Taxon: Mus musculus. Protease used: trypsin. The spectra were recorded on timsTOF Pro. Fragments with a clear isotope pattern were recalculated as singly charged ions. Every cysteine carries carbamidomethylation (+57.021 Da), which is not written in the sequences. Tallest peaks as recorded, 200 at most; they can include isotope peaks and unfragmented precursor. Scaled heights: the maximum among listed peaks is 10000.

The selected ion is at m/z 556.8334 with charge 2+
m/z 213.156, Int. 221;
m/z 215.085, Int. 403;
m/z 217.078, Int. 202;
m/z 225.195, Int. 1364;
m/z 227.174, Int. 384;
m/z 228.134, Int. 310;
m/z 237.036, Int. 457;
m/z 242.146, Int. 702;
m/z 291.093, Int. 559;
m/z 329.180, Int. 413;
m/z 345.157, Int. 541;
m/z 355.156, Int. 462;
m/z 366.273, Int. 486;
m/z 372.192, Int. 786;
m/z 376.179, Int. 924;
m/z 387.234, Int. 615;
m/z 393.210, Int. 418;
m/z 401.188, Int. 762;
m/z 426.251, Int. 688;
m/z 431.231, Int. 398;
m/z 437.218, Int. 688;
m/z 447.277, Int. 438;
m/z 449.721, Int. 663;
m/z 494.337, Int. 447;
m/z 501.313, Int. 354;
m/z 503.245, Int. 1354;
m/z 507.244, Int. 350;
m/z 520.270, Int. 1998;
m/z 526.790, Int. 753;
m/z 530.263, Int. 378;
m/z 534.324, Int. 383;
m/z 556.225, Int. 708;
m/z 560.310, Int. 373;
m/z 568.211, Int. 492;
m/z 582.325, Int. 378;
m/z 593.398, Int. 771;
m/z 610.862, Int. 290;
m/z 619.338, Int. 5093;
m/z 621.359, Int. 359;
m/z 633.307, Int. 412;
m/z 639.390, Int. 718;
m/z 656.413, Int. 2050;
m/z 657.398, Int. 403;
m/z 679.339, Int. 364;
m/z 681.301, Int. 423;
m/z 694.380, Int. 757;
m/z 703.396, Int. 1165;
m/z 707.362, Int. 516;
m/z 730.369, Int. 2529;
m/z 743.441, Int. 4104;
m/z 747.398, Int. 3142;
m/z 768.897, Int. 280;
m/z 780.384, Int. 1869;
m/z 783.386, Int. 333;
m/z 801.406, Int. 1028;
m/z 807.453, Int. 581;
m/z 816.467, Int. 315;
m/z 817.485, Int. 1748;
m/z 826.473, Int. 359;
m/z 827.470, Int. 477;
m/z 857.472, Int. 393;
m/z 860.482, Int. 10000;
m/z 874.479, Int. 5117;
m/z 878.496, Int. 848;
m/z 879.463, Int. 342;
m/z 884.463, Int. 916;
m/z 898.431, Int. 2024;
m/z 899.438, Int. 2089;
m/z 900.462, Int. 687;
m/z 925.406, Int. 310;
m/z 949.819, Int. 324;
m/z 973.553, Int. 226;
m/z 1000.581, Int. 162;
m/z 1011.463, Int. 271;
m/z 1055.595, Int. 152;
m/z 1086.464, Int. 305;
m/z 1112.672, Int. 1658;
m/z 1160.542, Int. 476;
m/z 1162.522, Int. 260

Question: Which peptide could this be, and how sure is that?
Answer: (+26.02)-LLLQVQASSK (good)

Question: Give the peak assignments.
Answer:
225.20  a2
366.27  b3
494.34  b4
503.25  y5-NH3
520.27  y5
593.40  b5
619.34  y6
730.37  y7-NH3
747.40  y7
860.48  y8
973.55  y9

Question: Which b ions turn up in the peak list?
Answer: b3, b4 and b5.